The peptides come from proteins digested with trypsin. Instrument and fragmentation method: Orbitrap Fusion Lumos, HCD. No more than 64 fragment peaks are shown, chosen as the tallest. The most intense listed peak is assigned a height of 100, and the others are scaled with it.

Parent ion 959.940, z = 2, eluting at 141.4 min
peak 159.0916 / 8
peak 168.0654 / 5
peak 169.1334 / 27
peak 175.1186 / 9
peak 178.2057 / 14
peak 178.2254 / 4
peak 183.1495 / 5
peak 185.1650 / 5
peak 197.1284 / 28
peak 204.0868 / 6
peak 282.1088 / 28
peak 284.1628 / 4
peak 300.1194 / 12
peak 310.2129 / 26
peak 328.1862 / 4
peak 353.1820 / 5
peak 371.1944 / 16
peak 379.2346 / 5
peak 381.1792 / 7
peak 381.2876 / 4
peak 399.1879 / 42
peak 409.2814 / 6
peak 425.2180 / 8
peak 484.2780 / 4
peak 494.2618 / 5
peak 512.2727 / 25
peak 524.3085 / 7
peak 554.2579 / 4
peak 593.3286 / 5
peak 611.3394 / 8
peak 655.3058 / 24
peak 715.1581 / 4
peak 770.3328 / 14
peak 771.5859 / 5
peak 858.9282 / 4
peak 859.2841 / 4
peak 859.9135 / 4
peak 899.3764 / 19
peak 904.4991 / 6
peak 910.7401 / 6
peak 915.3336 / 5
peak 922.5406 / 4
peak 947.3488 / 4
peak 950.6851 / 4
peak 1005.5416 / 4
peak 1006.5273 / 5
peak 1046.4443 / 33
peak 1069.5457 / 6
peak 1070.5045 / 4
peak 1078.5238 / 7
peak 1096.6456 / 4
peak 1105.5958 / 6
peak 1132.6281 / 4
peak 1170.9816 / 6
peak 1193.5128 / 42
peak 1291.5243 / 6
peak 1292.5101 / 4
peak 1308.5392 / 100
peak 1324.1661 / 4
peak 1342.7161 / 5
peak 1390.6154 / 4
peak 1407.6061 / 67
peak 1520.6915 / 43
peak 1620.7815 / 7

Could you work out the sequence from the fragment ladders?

Precursor: m/z 959.940; charge: 2+; neutral mass: 1917.865 Da.

Take water plus a proton (19.018) as the start and read the y series from the C-terminus:
y1 175.1186: +156.1008 = R
y3 425.2180: +250.0994 = a gap (could be S + Y, in either order)
y4 554.2579: +129.0399 = E
y5 655.3058: +101.0479 = T
y6 770.3328: +115.0270 = D
y7 899.3764: +129.0436 = E
y8 1046.4443: +147.0679 = F
y9 1193.5128: +147.0685 = F
y10 1308.5392: +115.0264 = D
y11 1407.6061: +99.0669 = V
y12 1520.6915: +113.0854 = L/I
Subtract the last y ion from the whole peptide (MH+): 398.18 = a gap of unknown composition

b fragments, read from the N-terminus, starting with one proton (1.007):
b ion 300.1194: +299.1121 = a gap of unknown composition
b ion 399.1879: +99.0685 = V
b ion 512.2727: +113.0848 = L/I
b ion 611.3394: +99.0667 = V

Sequence with mass gaps: (299.1121 Da)VLVDFFEDTE(250.0994 Da)R. Each L may be isoleucine.

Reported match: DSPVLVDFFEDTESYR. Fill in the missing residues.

299.1121 = DSP (calculated 299.112)
250.0994 = SY (calculated 250.095)
Calculated mass 1917.863 Da; observed 1917.865 Da.

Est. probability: 0.99
Labelled peaks: 1308.5392 [y(10)], 1407.6061 [y(11)], 1520.6915 [y(12)], 1193.5128 [y(9)], 399.1879 [b(4)], 1046.4443 [y(8)], 197.1284 [int. PV], 282.1088 [b(3)-H2O], 169.1334 [int. PV-CO], 310.2129 [int. PVL], 512.2727 [b(5)], 655.3058 [y(5)], 899.3764 [y(7)], 371.1944 [a(4)], 770.3328 [y(6)], 300.1194 [b(3)], 175.1186 [y(1)], 425.2180 [y(3)], 611.3394 [b(6)], 381.1792 [b(4)-H2O], 524.3085 [int. PVLVD], 1291.5243 [y(10)-NH3], 409.2814 [int. PVLV], 494.2618 [b(5)-H2O], 593.3286 [b(6)-H2O], 554.2579 [y(4)], 484.2780 [a(5)], 328.1862 [int. LVD], 284.1628 [int. SPV]